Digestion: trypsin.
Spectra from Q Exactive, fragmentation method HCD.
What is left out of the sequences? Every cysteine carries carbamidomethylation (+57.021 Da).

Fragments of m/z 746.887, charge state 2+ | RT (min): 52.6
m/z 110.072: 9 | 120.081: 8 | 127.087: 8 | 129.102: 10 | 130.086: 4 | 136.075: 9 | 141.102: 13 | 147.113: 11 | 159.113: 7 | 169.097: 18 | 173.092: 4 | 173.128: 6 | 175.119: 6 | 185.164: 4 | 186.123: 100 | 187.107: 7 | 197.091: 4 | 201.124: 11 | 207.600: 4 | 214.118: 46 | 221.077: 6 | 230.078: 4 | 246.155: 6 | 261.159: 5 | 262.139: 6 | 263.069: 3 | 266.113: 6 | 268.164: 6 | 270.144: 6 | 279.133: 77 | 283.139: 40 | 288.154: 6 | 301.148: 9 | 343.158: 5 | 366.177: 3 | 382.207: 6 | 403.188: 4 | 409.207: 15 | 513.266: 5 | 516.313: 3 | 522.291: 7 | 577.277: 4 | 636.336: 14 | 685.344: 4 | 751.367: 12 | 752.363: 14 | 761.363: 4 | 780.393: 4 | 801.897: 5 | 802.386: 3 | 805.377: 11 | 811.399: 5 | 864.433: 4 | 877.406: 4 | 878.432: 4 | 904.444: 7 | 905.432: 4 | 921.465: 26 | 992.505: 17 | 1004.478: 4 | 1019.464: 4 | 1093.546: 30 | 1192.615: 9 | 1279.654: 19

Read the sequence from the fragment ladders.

The precursor ion (m/z 746.887, charge 2+) has a neutral mass of 1491.759 Da.

Reading the y ions from the C-terminus, with water plus a proton (19.018) as the start:
y1 147.113: +128.095 = K
y2 262.139: +115.026 = D
y3 409.207: +147.068 = F
y4 522.291: +113.084 = L/I
y5 636.336: +114.045 = N
y6 751.367: +115.031 = D
y7 864.433: +113.066 = L/I
y8 921.465: +57.032 = G
y9 992.505: +71.040 = A
y10 1093.546: +101.041 = T
y11 1192.615: +99.069 = V
y12 1279.654: +87.039 = S
Remaining mass between the last y ion and MH+: 213.11 = a gap that may be G + R, or N + V (this step gives no order)

For the b series, read from the N-terminus and start from a proton (1.007):
b2 214.118: +213.111 = a gap that may be G + R, or N + V (this step gives no order)
b3 301.148: +87.030 = S

Result: (213.111 Da)SVTAGLDNLFDK, incomplete where a mass is shown. L stands for leucine or isoleucine, which have the same mass.

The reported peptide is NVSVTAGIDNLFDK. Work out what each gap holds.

213.111 = NV (calculated 213.111)
The peptide's calculated mass is 1491.757 Da.

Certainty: 0.99
Peak labels: y1 (147.113) | y2 (262.139) | y3 (409.207) | y4 (522.291) | y5 (636.336) | y6 (751.367) | y7 (864.433) | y8 (921.465) | y9 (992.505) | y10 (1093.546) | y11 (1192.615) | y12 (1279.654) | b2 (214.118) | b3 (301.148) | y1-H2O (129.102) | y1-NH3 (130.086) | y8-NH3 (904.444) | b2-NH3 (197.091) | b3-H2O (283.139) | b4-H2O (382.207) | a2 (186.123) | internal VS-CO (159.113) | internal VS-H2O (169.097) | internal TA (173.092) | internal VT-CO (173.128) | internal VS (187.107) | internal VT (201.124) | internal DN (230.078) | internal LF (261.159) | internal SVT-H2O (270.144) | internal SVT (288.154) | internal IDN (343.158) | imm. F (120.081)